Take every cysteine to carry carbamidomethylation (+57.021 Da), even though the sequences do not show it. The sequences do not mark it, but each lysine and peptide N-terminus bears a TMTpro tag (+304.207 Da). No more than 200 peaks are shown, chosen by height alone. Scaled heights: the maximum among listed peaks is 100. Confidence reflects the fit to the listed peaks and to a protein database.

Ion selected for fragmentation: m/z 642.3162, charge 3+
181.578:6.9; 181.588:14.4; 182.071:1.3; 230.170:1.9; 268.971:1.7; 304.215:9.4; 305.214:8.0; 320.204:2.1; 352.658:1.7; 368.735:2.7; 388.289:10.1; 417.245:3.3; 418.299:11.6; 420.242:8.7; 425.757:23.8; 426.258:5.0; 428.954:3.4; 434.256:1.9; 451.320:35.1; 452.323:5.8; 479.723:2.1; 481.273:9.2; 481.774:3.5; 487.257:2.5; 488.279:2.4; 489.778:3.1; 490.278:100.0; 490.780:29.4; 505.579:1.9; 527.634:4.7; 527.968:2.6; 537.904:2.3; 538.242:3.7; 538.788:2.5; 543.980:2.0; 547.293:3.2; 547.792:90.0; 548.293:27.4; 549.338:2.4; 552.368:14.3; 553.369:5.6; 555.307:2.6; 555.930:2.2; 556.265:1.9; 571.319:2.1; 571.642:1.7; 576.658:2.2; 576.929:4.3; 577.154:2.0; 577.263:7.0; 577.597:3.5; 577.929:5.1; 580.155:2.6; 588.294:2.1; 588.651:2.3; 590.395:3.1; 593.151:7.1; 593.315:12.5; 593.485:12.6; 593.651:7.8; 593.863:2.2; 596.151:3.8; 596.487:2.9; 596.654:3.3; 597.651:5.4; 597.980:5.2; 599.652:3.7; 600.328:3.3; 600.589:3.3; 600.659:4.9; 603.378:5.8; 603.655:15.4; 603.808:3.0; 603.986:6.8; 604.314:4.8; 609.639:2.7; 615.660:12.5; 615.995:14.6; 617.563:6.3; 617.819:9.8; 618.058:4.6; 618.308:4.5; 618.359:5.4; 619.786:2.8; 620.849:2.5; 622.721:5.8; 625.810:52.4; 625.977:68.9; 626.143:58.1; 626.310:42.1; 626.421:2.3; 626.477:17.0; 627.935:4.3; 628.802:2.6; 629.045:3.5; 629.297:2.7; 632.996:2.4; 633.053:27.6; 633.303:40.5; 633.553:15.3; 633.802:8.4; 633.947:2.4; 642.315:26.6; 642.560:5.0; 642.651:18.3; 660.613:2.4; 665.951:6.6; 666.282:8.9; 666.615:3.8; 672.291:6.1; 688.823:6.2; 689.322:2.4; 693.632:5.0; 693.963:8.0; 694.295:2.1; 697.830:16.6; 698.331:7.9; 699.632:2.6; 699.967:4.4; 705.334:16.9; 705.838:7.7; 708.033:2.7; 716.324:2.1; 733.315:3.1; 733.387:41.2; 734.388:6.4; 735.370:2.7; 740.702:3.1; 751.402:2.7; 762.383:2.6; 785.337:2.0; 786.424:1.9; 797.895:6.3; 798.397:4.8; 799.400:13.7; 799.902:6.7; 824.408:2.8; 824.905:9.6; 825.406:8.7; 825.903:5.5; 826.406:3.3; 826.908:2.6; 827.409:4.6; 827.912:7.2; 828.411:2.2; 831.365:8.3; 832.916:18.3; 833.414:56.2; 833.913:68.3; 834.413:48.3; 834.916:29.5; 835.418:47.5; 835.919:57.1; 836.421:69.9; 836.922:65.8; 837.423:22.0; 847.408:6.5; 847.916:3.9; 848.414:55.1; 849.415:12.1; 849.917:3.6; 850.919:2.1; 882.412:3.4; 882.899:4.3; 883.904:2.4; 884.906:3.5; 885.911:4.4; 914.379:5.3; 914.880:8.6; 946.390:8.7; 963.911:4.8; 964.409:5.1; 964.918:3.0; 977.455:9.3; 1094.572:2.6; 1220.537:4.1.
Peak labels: 304.22 is y2++, 305.21 is tag ion, 368.74 is y3++, 417.25 is y4-NH3++, 418.30 is b1, 425.76 is y4++, 426.26 is y4++ isotope, 451.32 is y1, 452.32 is y1 isotope, 481.27 is y5-H2O++, 481.77 is y5-H2O++ isotope, 490.28 is y5++, 490.78 is y5++ isotope, 538.79 is y6-H2O++, 547.79 is y6++, 548.29 is y6++ isotope, 549.34 is b2, 590.40 is y2-NH3, 618.36 is b3-H3PO4, 642.32 is precursor+++, 642.65 is precursor+++ isotope, 688.82 is b9-H3PO4++, 689.32 is b9-H3PO4++ isotope, 705.33 is y9-H3PO4++, 705.84 is y9-H3PO4++ isotope, 733.39 is b4-H3PO4, 734.39 is b4-H3PO4 isotope, 831.37 is b4, 848.41 is b5-H3PO4, 849.42 is b5-H3PO4 isotope, 946.39 is b5, 977.46 is b6-H3PO4, 1094.57 is y6, 1220.54 is b8-H3PO4
Call: IMS(ph)DDENERK - 99%
Mods: phosphorylation on S3
Precursor error: +0.5 ppm
Backbone bonds with an ion: 8 of 9
Species: Plasmodium falciparum

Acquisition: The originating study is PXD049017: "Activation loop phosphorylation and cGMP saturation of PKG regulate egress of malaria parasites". The sample originates from Plasmodium falciparum 3D7. The study examines how stimulation loop phosphorylation (T695) and cGMP binding regulate the Plasmodium falciparum cGMP-dependent protein kinase PKG during egress. Schizonts from a PKG-GFP control line and rapamycin-treated T695A and T695E mutant lines were synchronised with compound 2, released for 15 minutes, and profiled by TMTpro 18-plex phosphoproteomics. All conditions are mixed in each run. Conditions of this sample: strain: 3D7; material: schizonts; treatment: compound 2 for 2 h then washout for 15 min; extract: phosphopeptides (SMOAC TiO2 and Fe-NTA), high pH reversed-phase fraction; tmt mix: PKG-GFP control, pkg T695A and pkg T695E lines (rapamycin treated), 3 biological x 2 technical replicates; fraction: 4. Enzyme used for proteolysis: trypsin. The instrument was Orbitrap Eclipse, and the fragmentation method was CID.